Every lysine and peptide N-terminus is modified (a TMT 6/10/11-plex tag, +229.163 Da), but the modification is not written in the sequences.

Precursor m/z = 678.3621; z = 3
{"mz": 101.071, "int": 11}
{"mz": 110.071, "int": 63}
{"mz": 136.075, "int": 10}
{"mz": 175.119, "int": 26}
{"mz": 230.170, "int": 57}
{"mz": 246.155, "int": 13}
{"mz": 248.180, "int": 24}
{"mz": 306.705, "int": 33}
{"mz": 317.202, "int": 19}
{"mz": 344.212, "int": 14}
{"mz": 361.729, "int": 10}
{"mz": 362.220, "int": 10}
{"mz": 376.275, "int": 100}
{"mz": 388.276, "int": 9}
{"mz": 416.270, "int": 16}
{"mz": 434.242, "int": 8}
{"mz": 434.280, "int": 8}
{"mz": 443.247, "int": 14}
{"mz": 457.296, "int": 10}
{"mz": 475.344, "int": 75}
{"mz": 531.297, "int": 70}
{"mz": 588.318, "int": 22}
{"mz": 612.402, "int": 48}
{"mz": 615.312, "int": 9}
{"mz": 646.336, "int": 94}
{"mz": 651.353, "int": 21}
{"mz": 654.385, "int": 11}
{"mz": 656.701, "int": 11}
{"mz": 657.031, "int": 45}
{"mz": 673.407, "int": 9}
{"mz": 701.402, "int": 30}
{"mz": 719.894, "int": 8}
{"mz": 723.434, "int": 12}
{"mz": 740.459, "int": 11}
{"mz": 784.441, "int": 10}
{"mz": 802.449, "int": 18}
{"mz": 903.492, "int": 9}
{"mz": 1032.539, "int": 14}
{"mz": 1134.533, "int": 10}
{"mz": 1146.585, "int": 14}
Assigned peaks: 101.071 is immonium Q; 110.071 is immonium H; 230.170 is intact tag; 306.705 is y3²⁺; 317.202 is b1; 362.220 is y4-NH3²⁺; 376.275 is y1; 388.276 is a2; 416.270 is b2; 475.344 is y2; 531.297 is b3; 588.318 is b4; 612.402 is y3; 657.031 is p-CH4SO³⁺; 673.407 is a5; 701.402 is b5; 723.434 is y4-NH3; 740.459 is y4; 784.441 is b6-H2O; 802.449 is b6; 903.492 is b7; 1032.539 is b8; 1146.585 is b9
Proposed peptide: SVN[+0.9840]GITTENM[+15.9949]QHVK (near certain)
Modifications: deamidation on N3 and oxidation on M10; Theoretical neutral mass: 2032.0665 Da; Intensity explained: 70%; Cleavages seen: 13 of 13; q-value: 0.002; Protein: Inner membrane complex suture component, putative (PF3D7_1341500, A0A5K1K8W3); Residues the ladder does not order: none

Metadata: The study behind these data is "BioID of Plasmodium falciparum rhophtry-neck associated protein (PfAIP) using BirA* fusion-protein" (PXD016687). Taxonomy: Plasmodium falciparum. Recorded for this sample: material: schizont-infected erythrocytes; genotype: PfAIP-2xFKBP-GFP with mCherry-FRB-BirA* ligase; extract: streptavidin enrichment of biotinylated proteins; method: TMT labelling, nanoLC-MS/MS Q Exactive Plus, positive DDA; mixed samples: rapalog-treated and untreated. Digestion was done with trypsin.